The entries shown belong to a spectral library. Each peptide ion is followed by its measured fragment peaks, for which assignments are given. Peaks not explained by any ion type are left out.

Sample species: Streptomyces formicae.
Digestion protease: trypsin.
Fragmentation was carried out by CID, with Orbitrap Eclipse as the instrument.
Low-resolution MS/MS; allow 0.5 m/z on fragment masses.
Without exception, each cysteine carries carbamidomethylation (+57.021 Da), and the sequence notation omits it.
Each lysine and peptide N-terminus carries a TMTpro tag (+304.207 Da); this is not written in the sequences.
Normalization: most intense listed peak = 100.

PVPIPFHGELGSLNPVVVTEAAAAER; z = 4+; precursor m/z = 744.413
mz 304.11 int 16 annotation y2
mz 375.20 int 37 annotation y3
mz 446.25 int 71 annotation y4
mz 447.19 int 17 annotation y4 iso1
mz 517.28 int 64 annotation y5
mz 518.26 int 13 annotation y5 iso1
mz 588.38 int 100 annotation y6
mz 589.36 int 29 annotation y6 iso1
mz 711.45 int 19 annotation b4
mz 717.41 int 40 annotation y7
mz 718.45 int 24 annotation y7 iso1
mz 818.41 int 57 annotation y8
mz 819.41 int 22 annotation y8 iso1
mz 825.04 int 14 annotation b13^2
mz 881.96 int 94 annotation b14^2
mz 917.50 int 53 annotation y9
mz 918.50 int 24 annotation y9 iso1
mz 980.01 int 44 annotation b16^2
mz 1016.56 int 52 annotation y10
mz 1017.52 int 25 annotation y10 iso1
mz 1030.06 int 53 annotation b17^2
mz 1079.61 int 34 annotation b18^2
Estimated probability: 99%

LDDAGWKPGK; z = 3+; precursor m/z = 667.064
mz 451.27 int 11 annotation y1
mz 519.32 int 14 annotation y4^2
mz 533.40 int 13 annotation b2
mz 605.40 int 74 annotation y3
mz 606.43 int 20 annotation y3 iso1
mz 632.40 int 17 annotation y6-17^2 or y6-18^2
mz 640.81 int 50 annotation y6^2
mz 648.39 int 34 annotation b3
mz 649.34 int 19 annotation b3 iso1
mz 676.41 int 34 annotation y7^2
mz 697.90 int 100 annotation b7^2
mz 719.31 int 5 annotation b4
mz 733.91 int 17 annotation y8^2
mz 791.45 int 7 annotation y9^2
mz 962.48 int 8 annotation b6
Estimated probability: 99%